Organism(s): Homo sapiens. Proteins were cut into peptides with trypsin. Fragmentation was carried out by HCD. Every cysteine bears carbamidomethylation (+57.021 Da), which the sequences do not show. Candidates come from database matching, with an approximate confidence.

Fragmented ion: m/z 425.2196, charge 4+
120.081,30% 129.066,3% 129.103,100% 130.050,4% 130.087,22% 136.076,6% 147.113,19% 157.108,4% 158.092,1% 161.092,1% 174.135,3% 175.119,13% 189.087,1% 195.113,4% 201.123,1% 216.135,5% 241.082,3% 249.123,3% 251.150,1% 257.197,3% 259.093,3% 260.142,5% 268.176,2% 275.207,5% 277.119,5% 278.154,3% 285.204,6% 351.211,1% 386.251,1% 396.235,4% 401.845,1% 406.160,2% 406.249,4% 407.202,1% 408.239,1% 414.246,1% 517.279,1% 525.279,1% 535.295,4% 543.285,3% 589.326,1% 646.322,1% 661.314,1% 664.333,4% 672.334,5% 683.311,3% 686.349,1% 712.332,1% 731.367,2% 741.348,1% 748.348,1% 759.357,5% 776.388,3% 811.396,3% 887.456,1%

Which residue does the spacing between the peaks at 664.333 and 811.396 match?
The interval measures 147.063 and matches phenylalanine (F), residue mass 147.068.

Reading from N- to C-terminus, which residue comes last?
Lysine, written K.

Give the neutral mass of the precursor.
First m/z − 1.00728, then × 4: 1696.849 Da.

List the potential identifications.
1) RKEEESKFEEMKK: 99%

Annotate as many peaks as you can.
147.113 -> y1; 275.207 -> y2; 406.249 -> y3; 535.295 -> y4; 664.333 -> y5; 811.396 -> y6; 285.204 -> b2; 414.246 -> b3; 543.285 -> b4; 672.334 -> b5; 759.357 -> b6; 887.456 -> b7; 712.332 -> b11++; 776.388 -> b12++; 129.103 -> y1-H2O; 130.087 -> y1-NH3; 257.197 -> y2-H2O; 195.113 -> y3-NH3++; 517.279 -> y4-H2O; 646.322 -> y5-H2O; 268.176 -> b2-NH3; 396.235 -> b3-H2O; 525.279 -> b4-H2O; 741.348 -> b6-H2O; 386.251 -> a3; 731.367 -> a6; 216.135 -> int. SK; 241.082 -> int. EE-H2O; 249.123 -> int. FE-CO; 259.093 -> int. EE; 260.142 -> int. MK; 277.119 -> int. FE; 406.160 -> int. FEE; 120.081 -> immonium F

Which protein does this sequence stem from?
Nucleobindin-2 (NUCB2, P80303), residues 200 to 212.

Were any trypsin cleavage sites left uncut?
4 found, after R1, K2, K7 and K12.